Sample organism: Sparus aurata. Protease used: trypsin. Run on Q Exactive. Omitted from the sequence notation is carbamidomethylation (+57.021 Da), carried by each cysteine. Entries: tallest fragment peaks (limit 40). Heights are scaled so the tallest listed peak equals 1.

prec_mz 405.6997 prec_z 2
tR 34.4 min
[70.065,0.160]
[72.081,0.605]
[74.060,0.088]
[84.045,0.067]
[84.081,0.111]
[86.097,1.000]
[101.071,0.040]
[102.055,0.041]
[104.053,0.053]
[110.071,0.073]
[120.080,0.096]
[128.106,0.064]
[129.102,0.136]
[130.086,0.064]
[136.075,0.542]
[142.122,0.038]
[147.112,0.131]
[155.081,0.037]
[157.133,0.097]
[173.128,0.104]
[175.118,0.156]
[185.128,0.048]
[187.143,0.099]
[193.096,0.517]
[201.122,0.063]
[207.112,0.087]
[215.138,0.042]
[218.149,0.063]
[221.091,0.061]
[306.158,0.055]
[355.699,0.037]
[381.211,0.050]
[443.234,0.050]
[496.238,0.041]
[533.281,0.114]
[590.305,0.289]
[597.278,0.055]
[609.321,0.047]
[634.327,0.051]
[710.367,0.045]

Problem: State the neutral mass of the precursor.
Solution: From (m/z − 1.00728) × 2 we get 809.385 Da.

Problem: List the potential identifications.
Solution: GYGNIMR, probability 95%

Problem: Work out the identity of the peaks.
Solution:
  175.118 y1
  306.158 y2
  533.281 y4
  590.305 y5
  221.091 b2
  193.096 a2
  86.097 immonium L/I
  104.053 immonium M
  136.075 immonium Y

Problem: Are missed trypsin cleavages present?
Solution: No missed cleavages.

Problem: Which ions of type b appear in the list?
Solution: b2.

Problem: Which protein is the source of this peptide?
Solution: Lysozyme g (LOC115585860, A0A671VMJ6), residues 37 to 43 (shared; other genes: 1).